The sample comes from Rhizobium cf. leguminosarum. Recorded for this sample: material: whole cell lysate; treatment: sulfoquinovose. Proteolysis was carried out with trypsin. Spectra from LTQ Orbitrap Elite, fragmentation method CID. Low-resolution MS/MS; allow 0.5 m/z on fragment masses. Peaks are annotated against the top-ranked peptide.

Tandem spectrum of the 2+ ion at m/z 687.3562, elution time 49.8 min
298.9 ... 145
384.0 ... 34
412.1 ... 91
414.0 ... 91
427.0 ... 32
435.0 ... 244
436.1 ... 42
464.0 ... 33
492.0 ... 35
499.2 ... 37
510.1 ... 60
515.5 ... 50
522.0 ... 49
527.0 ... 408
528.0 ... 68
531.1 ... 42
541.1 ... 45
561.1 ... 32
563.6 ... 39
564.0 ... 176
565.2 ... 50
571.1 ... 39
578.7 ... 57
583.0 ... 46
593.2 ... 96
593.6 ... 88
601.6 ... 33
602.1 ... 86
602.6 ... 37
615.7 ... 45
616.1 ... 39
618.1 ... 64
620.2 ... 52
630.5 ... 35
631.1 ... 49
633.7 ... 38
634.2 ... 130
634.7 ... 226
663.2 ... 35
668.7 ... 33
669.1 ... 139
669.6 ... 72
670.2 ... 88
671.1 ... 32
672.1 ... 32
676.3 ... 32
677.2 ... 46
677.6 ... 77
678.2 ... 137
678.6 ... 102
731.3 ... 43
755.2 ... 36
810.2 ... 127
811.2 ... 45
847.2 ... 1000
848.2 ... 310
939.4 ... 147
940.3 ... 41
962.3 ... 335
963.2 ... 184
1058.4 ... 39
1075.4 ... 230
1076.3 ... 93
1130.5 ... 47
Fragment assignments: 298.9 b3, 384.0 a4, 412.1 b4, 435.0 y3, 436.1 y3 isotope, 499.2 a5, 510.1 b5-NH3, 527.0 b5, 528.0 b5 isotope, 564.0 y4, 565.2 y4 isotope, 593.2 y10-H2O++, 602.1 y10++, 663.2 y5, 678.2 precursor-H2O++, 810.2 b8, 811.2 b8 isotope, 847.2 y7, 848.2 y7 isotope, 939.4 b9, 940.3 b9 isotope, 962.3 y8, 963.2 y8 isotope, 1058.4 y9-NH3, 1075.4 y9, 1076.3 y9 isotope
Best candidate: LGQIDPSVEPYR, 0.99
PTMs: none; Theoretical neutral mass: 1372.6987 Da; Matched intensity: 66%; Bonds covered: 7 of 11; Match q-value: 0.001; Precursor neutral mass: 1372.698 Da; Residues the ladder does not order: L1-G2, P6-S7, P10-R12